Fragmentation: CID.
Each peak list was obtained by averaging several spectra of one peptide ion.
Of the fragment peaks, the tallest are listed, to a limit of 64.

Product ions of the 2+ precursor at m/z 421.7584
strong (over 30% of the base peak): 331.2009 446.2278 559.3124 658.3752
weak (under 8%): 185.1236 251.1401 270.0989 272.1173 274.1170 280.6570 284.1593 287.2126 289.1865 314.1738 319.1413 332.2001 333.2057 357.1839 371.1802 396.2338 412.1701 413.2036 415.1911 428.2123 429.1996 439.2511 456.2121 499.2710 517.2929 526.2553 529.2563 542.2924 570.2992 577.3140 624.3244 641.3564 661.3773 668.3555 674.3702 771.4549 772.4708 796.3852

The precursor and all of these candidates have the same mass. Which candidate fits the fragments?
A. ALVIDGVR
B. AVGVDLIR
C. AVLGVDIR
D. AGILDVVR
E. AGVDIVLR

The answer is A, ALVIDGVR.

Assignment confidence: 99%
Peaks accounted for:
mz,ion
185.1236,b2
272.1173,internal DGV
314.1738,y3-NH3
331.2009,y3
332.2001,y3 13C
428.2123,y4-H2O
429.1996,y4-NH3
446.2278,y4
542.2924,y5-NH3
559.3124,y5
641.3564,y6-NH3
658.3752,y6
771.4549,y7